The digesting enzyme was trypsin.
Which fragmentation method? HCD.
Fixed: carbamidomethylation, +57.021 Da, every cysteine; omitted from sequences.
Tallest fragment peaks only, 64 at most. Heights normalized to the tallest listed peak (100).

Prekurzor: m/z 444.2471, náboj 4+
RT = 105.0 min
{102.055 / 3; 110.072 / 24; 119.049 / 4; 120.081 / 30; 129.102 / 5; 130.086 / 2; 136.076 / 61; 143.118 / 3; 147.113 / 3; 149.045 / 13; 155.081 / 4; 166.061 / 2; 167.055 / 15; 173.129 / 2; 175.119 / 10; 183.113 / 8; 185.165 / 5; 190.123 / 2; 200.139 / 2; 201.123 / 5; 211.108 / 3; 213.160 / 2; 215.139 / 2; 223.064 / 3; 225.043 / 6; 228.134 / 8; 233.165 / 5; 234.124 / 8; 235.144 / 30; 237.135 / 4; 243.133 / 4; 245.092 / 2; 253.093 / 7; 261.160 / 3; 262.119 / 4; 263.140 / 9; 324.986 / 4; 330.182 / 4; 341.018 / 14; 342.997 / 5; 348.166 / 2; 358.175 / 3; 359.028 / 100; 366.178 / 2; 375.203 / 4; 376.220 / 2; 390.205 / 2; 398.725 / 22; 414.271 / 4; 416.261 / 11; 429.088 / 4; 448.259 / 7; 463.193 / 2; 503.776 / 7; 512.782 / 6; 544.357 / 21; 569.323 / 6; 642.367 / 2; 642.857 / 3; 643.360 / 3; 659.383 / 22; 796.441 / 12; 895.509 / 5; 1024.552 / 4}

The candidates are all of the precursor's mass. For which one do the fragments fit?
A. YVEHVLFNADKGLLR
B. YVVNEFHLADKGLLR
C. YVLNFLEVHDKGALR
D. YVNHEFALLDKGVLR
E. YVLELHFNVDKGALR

YVLNFLEVHDKGALR, labeled C. b and y ions matched to peaks: 2 for A, 2 for B, 14 for C, 2 for D and 6 for E.

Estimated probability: 99%
Peak annotations: 175.119 -> y1, 416.261 -> y4, 544.357 -> y5, 659.383 -> y6, 796.441 -> y7, 398.725 -> y7(2+), 895.509 -> y8, 448.259 -> y8(2+), 1024.552 -> y9, 512.782 -> y9(2+), 569.323 -> y10(2+), 642.857 -> y11(2+), 263.140 -> b2, 376.220 -> b3, 503.776 -> y9-18(2+), 235.144 -> a2, 185.165 -> internal VL-28, 200.139 -> internal LN-28, 213.160 -> internal VL, 215.139 -> internal LE-28, 228.134 -> internal LN, 233.165 -> internal FL-28, 234.124 -> internal NF-28, 237.135 -> internal VH, 243.133 -> internal LE, 253.093 -> internal HD, 261.160 -> internal FL, 262.119 -> internal NF, 348.166 -> internal EVH-18, 366.178 -> internal EVH, 375.203 -> internal LNF, 390.205 -> internal FLE, 102.055 -> immonium E, 110.072 -> immonium H, 120.081 -> immonium F, 136.076 -> immonium Y, 643.360 -> y11(2+) 13C